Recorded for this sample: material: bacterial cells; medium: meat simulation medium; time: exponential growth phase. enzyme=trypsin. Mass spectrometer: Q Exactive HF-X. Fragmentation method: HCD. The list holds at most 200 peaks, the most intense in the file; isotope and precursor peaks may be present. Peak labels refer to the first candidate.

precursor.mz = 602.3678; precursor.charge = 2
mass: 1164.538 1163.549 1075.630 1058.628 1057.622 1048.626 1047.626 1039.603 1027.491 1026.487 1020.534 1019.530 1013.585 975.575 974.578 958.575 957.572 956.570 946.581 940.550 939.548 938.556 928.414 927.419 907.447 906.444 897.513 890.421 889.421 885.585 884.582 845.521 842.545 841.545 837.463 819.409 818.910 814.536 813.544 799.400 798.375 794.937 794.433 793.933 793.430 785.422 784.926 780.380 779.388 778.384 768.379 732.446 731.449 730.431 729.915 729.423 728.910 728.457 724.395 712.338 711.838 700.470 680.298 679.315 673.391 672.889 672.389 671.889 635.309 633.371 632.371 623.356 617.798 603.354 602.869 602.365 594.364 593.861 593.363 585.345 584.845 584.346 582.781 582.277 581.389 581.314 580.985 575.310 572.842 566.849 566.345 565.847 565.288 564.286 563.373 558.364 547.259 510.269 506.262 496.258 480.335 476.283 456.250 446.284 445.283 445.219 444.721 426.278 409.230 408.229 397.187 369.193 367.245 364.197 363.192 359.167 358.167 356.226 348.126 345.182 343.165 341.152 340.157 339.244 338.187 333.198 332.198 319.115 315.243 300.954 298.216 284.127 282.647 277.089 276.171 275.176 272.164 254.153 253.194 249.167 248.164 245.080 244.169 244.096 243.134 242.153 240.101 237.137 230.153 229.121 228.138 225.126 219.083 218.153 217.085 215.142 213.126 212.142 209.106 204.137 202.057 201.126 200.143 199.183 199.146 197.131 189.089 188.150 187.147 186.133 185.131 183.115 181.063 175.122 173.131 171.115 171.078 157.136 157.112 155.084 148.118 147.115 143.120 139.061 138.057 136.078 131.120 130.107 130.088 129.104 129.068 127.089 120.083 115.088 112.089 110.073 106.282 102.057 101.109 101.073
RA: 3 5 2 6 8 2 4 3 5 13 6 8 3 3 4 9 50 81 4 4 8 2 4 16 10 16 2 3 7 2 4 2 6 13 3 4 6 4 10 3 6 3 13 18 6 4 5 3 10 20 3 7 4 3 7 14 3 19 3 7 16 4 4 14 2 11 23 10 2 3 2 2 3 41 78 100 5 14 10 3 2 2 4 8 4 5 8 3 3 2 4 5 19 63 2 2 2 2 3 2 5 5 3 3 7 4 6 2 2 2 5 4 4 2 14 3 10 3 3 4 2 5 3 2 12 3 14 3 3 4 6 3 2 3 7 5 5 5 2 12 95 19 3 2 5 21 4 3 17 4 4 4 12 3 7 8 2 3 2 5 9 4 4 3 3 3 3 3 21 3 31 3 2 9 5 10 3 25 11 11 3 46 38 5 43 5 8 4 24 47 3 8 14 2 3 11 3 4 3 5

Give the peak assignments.
y1 = 147.115, y2 = 248.164, y3 = 363.192, y4 = 476.283, y5 = 623.356, y6 = 724.395, y9 = 1047.626, b4 = 480.335, b5 = 581.389, b6 = 728.457, b7 = 841.545, b8 = 956.570, b9 = 1057.622, y1-H2O = 129.104, y1-NH3 = 130.088, y2-H2O = 230.153, y3-H2O = 345.182, b2-NH3 = 237.137, b5-H2O = 563.373, b8-H2O = 938.556, b8-NH3 = 939.548, b9-H2O = 1039.603, a7 = 813.544, prec-H2O(2+) = 593.363, prec-NH3(2+) = 593.861, prec(2+) = 602.365, immonium K = 101.109, immonium R-NH3 = 112.089, immonium F = 120.083, y1-H2O M+1 = 130.107, y1 M+1 = 148.118, y2 M+1 = 249.167, y3 M+1 = 364.197, prec-NH3(2+) M+1 = 594.364, prec(2+) M+1 = 602.869, b7 M+1 = 842.545, b8-NH3 M+1 = 940.550, b8 M+1 = 957.572, b8 M+2 = 958.575, y9 M+1 = 1048.626, b9 M+1 = 1058.628

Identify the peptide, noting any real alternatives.
RPIITFIDTK
Match confidence: almost certain
Probably co-isolated: GITISTAHVEYETETR (3+), giving b2 = 171.115, y1 = 175.122, b3 = 272.164, y2 = 276.171, y4 = 506.262, y5 = 635.309, y6 = 798.375, y7 = 927.419, y8 = 1026.487, y9 = 1163.549